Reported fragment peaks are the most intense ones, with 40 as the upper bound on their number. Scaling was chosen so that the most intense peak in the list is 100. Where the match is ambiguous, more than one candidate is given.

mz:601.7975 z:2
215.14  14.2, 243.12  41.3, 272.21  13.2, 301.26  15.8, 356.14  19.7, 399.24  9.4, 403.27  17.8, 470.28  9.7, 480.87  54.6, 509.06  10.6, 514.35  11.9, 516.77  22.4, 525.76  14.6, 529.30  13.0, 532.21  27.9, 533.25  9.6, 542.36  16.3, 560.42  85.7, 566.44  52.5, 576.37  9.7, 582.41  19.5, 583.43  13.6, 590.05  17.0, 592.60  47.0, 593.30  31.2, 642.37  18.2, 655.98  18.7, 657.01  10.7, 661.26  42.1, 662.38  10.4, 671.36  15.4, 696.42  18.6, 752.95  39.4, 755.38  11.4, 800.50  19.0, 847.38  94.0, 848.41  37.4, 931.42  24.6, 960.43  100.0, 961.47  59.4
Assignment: LEIWEEMPR (confidence 99%)
PTMs: none; Elemental formula: C54H83N13O16S; Calculated monoisotopic mass: 1201.5801 Da; Error: +0.3 ppm; Bond coverage: 6 of 8; Protein match: Malonate--CoA ligase (KP509_31G052400, A0A8T2R074); Organism: Ceratopteris richardii; Precursor neutral mass: 1201.580 Da; Stretches of unproven order: L1-E2, P8-R9
Labelled peaks:
a2	215.14
b2	243.12
y2	272.21
b3	356.14
y3	403.27
y7++	480.87
y4	532.21
y4 iso1	533.25
b4	542.36
precursor-H2O++	592.60
y5	661.26
y5 iso1	662.38
b5	671.36
b6	800.50
y6	847.38
y6 iso1	848.41
b7	931.42
y7	960.43
y7 iso1	961.47

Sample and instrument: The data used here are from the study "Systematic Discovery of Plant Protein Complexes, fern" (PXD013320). Taxon: Ceratopteris richardii. Proteins were cut into peptides with trypsin. Analysis was carried out on Orbitrap Fusion. Fragment m/z values are accurate only to about 0.5.